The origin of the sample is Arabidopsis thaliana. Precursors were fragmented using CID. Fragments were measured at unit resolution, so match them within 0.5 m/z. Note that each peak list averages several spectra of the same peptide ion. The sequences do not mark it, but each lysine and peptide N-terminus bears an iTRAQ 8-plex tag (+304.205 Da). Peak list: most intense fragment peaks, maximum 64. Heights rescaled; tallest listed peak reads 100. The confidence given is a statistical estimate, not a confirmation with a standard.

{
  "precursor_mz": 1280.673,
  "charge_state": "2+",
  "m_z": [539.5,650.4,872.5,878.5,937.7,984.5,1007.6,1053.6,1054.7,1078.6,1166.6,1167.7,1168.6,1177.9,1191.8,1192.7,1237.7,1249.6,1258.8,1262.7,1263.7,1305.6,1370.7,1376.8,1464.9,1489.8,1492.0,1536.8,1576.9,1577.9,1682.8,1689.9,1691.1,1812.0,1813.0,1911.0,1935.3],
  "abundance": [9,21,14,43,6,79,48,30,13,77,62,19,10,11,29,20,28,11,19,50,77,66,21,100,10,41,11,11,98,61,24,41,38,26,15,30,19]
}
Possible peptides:
1. SFSNMLSLANLAEEVQIAYR	0.99
Calculated monoisotopic mass: 2559.3310 Da | Matched intensity: 79% | Backbone bonds with an ion: 12 of 19 | Protein match: Phosphoenolpyruvate carboxylase 2 (PPC2, Q5GM68) | Protein positions: 97-116
Peak annotations: 539.5 b2, 650.4 y5, 878.5 y7, 984.5 b6, 1007.6 y8, 1053.6 b7-H2O, 1054.7 b7-H2O iso1, 1078.6 y9, 1166.6 b8-H2O, 1191.8 y10, 1192.7 y10 iso1, 1237.7 b9-H2O, 1305.6 y11, 1376.8 y12, 1464.9 b11-H2O, 1489.8 y13, 1536.8 b12-NH3, 1576.9 y14, 1577.9 y14 iso1, 1682.8 b13, 1689.9 y15, 1691.1 y15 iso1, 1812.0 b14, 1813.0 b14 iso1, 1911.0 b15